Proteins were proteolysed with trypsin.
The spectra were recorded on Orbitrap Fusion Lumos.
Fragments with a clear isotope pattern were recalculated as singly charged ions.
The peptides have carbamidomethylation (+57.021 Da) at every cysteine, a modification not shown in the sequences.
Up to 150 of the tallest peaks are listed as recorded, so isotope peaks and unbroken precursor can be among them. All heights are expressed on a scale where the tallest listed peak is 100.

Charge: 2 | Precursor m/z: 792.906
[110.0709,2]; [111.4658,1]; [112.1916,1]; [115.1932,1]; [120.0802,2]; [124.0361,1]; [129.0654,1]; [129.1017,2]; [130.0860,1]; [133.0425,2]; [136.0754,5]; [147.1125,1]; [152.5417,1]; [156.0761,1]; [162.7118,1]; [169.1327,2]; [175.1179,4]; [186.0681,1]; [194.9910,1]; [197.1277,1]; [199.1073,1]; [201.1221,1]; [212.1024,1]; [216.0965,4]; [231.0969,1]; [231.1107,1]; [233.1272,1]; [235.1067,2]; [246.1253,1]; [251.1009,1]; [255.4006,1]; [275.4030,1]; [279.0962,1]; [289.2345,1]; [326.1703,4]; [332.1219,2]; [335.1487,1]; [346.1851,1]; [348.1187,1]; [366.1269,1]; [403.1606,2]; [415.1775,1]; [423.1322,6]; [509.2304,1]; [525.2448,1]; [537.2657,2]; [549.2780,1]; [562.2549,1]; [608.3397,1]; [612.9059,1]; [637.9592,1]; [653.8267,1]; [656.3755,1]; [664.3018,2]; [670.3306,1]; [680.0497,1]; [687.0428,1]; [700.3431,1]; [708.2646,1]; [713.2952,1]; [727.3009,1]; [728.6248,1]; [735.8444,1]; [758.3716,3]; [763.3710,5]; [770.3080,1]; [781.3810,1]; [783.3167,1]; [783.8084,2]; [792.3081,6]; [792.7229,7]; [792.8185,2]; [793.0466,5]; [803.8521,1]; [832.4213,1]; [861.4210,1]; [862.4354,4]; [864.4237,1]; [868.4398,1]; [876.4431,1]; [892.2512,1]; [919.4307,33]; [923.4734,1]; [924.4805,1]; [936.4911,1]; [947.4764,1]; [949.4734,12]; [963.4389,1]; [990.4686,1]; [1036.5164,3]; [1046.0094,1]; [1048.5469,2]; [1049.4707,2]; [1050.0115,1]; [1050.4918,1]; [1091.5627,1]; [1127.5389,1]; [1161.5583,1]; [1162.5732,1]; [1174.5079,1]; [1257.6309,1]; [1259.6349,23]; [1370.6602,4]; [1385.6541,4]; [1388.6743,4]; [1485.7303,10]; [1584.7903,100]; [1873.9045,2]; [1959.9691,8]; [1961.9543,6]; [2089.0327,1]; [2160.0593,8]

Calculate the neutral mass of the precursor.
1583.797 Da, which is the difference m/z − 1.00728 multiplied by 2.

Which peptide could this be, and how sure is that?
VPT(fo)PNVSVVDLTCR (confidence 90%)

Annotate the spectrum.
{"175.1179": "y1", "335.1487": "y2", "549.2780": "y4", "664.3018": "y5", "763.3710": "y6", "862.4354": "y7", "949.4734": "y8", "1048.5469": "y9", "1259.6349": "y11", "1388.6743": "y12", "1485.7303": "y13", "197.1277": "b2", "326.1703": "b3", "537.2657": "b5", "1036.5164": "b10", "1370.6602": "y12-H2O", "169.1327": "a2", "1584.7903": "precursor", "133.0425": "immonium C(cam)"}

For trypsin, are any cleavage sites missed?
No, none.

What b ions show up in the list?
b2, b3, b5 and b10.